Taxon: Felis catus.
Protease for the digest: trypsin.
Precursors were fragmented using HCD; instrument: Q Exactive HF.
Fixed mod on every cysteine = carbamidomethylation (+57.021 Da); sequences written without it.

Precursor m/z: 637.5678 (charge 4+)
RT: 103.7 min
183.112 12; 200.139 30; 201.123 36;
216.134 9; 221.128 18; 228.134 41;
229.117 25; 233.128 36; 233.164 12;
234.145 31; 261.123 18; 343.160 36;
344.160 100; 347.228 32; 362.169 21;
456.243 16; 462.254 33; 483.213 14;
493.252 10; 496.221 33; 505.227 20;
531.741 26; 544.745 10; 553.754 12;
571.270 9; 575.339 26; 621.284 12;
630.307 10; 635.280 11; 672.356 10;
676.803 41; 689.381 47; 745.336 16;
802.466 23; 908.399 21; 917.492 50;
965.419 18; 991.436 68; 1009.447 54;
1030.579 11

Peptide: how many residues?
The peptide is 21 residues long.

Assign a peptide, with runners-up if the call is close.
NLQHHDYTPYTFLDLNLDLSK, probability 99%

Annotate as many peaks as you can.
234.15 y2 | 347.23 y3 | 462.25 y4 | 575.34 y5 | 689.38 y6 | 802.47 y7 | 917.49 y8 | 1030.58 y9 | 228.13 b2 | 493.25 b4 | 630.31 b5 | 745.34 b6 | 908.40 b7 | 1009.45 b8 | 505.23 b8++ | 553.75 b9++ | 635.28 b10++ | 216.13 y2-H2O | 672.36 y6-NH3 | 991.44 b8-H2O | 496.22 b8-H2O++ | 544.75 b9-H2O++ | 676.80 b11-H2O++ | 200.14 a2 | 183.11 int(LS-H2O) | 201.12 int(LS) | 229.12 int(LD) | 233.13 int(PY-CO) | 261.12 int(PY) | 343.16 int(DLN) | 344.16 int(YTP-H2O) | 362.17 int(YTP) | 456.24 int(LDLN)

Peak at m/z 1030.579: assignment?
For m/z 1030.579, the assignment is y9: the last 9 residues (LDLNLDLSK), charge 1+.

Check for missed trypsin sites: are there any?
No, none.